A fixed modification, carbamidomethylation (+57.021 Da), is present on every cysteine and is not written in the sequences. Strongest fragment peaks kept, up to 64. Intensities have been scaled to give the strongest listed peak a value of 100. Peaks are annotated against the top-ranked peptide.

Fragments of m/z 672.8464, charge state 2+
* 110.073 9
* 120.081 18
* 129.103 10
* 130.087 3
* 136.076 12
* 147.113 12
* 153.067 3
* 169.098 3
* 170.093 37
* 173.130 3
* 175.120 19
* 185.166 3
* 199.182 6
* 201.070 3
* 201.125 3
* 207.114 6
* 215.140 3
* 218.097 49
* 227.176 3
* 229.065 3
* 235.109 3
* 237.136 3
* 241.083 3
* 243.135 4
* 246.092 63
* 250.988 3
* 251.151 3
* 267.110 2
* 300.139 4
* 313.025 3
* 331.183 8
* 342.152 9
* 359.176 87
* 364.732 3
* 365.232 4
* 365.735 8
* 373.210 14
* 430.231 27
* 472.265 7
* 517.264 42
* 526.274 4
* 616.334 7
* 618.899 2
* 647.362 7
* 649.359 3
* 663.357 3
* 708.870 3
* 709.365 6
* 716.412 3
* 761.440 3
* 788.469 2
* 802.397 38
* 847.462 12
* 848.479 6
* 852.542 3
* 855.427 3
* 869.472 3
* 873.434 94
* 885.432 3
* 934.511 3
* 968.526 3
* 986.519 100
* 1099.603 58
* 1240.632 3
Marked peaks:
147.113 y1 +K
373.210 y3 +PE
430.231 y4 +G
517.264 y5 +S
616.334 y6 +V
802.397 y8 +EG
873.434 y9 +A
986.519 y10 +L
1099.603 y11 +L
246.092 b2 +NM
359.176 b3 +L
472.265 b4 +L
129.103 y1-H2O
130.087 y1-NH3
855.427 y9-H2O
229.065 b2-NH3
342.152 b3-NH3
526.274 b5-NH3
218.097 a2
331.183 a3
199.182 internal LL-CO
227.176 internal LL
Putative IDs:
1) NMLLAEGVSGPEK (confident)
Modified residues: none; Molecular formula: C57H97N15O20S; Share of listed intensity explained: 74%; Bonds covered: 9 of 12; Protein match: Pre-B-cell leukemia transcription factor 3 (PBX3, P40426); Organism: Homo sapiens; Precursor neutral mass: 1343.678 Da

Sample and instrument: The biological source of the sample is Homo sapiens. Precursors were fragmented using HCD.